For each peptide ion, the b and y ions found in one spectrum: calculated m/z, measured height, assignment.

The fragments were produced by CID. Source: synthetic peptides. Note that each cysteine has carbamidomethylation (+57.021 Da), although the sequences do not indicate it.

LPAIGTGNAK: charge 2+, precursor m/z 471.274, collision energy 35
• 414.732 → 100 "y9++"
• 547.283 → 41 "y6"
• 731.405 → 26 "y8"
• 660.367 → 15 "y7"
• 282.181 → 14 "b3"
• 395.265 → 9 "b4"
• 211.144 → 8 "b2"
• 828.457 → 5 "y9"
• 490.262 → 4 "y5"
• 452.287 → 4 "b5"
• 389.214 → 3 "y4"
• 553.334 → 1 "b6"
• 366.206 → 1 "y8++"
• 795.436 → 1 "b9"
• 147.113 → 1 "y1"
• 610.356 → 1 "b7"
• 332.193 → 1 "y3"
• 218.150 → 1 "y2"
• 724.399 → 1 "b8"
• 274.145 → 1 "y6++"

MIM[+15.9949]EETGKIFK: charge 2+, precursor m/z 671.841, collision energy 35
• 549.779 → 100 "y9++"
• 951.515 → 37 "y8"
• 606.321 → 31 "y10++"
• 1098.550 → 28 "y9"
• 693.429 → 27 "y6"
• 650.252 → 23 "b5"
• 822.472 → 20 "y7"
• 1049.501 → 18 "b9"
• 592.382 → 17 "y5"
• 294.181 → 16 "y2"
• 407.265 → 16 "y3"
• 1196.569 → 15 "b10"
• 392.167 → 11 "b3"
• 525.254 → 8 "b9++"
• 245.132 → 7 "b2"
• 936.417 → 6 "b8"
• 521.210 → 6 "b4"
• 751.300 → 5 "b6"
• 598.788 → 4 "b10++"
• 808.322 → 4 "b7"
• 535.360 → 4 "y4"
• 476.261 → 2 "y8++"
• 1211.634 → 1 "y10"
• 347.218 → 1 "y6++"

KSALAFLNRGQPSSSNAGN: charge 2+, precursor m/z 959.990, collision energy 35
• 1186.669 → 100 "b11"
• 733.311 → 51 "y8"
• 865.453 → 23 "b17++"
• 893.963 → 20 "b18++"
• 829.934 → 14 "b16++"
• 1058.611 → 14 "b10"
• 1188.535 → 13 "y12"
• 1001.589 → 8 "b9"
• 1448.688 → 8 "y14"
• 1301.619 → 7 "y13"
• 1370.754 → 5 "b13"
• 731.445 → 5 "b7"
• 1074.492 → 5 "y11"
• 1519.725 → 4 "y15"
• 772.913 → 4 "b15++"
• 918.391 → 4 "y10"
• 729.397 → 3 "b14++"
• 618.361 → 3 "b6"
• 1457.786 → 3 "b14"
• 845.488 → 3 "b8"
• 1283.722 → 3 "b12"
• 471.293 → 3 "b5"
• 549.226 → 2 "y6"
• 895.943 → 2 "y18++"
• 685.881 → 2 "b13++"
• 400.255 → 1 "b4"
• 861.370 → 1 "y9"
• 1544.818 → 1 "b15"
• 1632.809 → 1 "y16"
• 1790.878 → 1 "y18"
• 1703.846 → 1 "y17"
• 462.194 → 1 "y5"
• 375.162 → 1 "y4"
• 636.258 → 1 "y7"
• 852.427 → 1 "y17++"
• 642.365 → 1 "b12++"
• 1658.861 → 1 "b16"
• 593.838 → 1 "b11++"
• 760.366 → 1 "y15++"
• 724.847 → 1 "y14++"
• 287.171 → 1 "b3"
• 651.313 → 1 "y13++"
• 594.771 → 1 "y12++"
• 537.750 → 1 "y11++"
• 501.298 → 1 "b9++"
• 1786.919 → 1 "b18"
• 1729.898 → 1 "b17"

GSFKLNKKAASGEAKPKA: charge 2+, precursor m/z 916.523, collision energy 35
• 1517.844 → 100 "b15"
• 759.425 → 95 "b15++"
• 871.999 → 73 "b17++"
• 1057.600 → 40 "y11"
• 315.203 → 30 "y3"
• 929.505 → 28 "y10"
• 1299.738 → 27 "y13"
• 1318.711 → 27 "b13"
• 695.378 → 25 "b14++"
• 858.468 → 24 "y9"
• 1045.615 → 23 "b10"
• 775.446 → 22 "b7"
• 787.431 → 19 "y8"
• 533.308 → 17 "b5"
• 514.335 → 16 "y5"
• 1389.749 → 16 "b14"
• 974.578 → 15 "b9"
• 770.962 → 14 "y15++"
• 1185.695 → 13 "y12"
• 903.541 → 13 "b8"
• 807.952 → 12 "b16++"
• 647.351 → 12 "b6"
• 1412.822 → 11 "y14"
• 1132.647 → 10 "b11"
• 844.496 → 9 "y16++"
• 700.399 → 9 "y7"
• 443.298 → 7 "y4"
• 706.915 → 6 "y14++"
• 1189.669 → 6 "b12"
• 643.377 → 5 "y6"
• 420.224 → 4 "b4"
• 659.859 → 3 "b13++"
• 888.012 → 3 "y17++"
• 650.373 → 2 "y13++"
• 566.827 → 1 "b11++"
• 523.311 → 1 "b10++"
• 529.304 → 1 "y11++"
• 1540.917 → 1 "y15"
• 292.129 → 1 "b3"
• 593.351 → 1 "y12++"
• 465.256 → 1 "y10++"

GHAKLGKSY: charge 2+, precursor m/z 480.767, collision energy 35
• 390.230 → 100 "b8++"
• 692.420 → 48 "b7"
• 182.081 → 37 "y1"
• 269.113 → 34 "y2"
• 346.714 → 29 "b7++"
• 779.452 → 22 "b8"
• 452.256 → 20 "y8++"
• 564.325 → 15 "b6"
• 454.230 → 15 "y4"
• 394.220 → 4 "b4"
• 507.304 → 4 "b5"
• 397.208 → 4 "y3"
• 695.409 → 3 "y6"
• 567.314 → 3 "y5"
• 195.088 → 3 "b2"
• 197.614 → 2 "b4++"
• 284.160 → 2 "y5++"
• 766.446 → 2 "y7"
• 348.208 → 2 "y6++"
• 266.125 → 2 "b3"
• 254.156 → 1 "b5++"
• 903.505 → 1 "y8"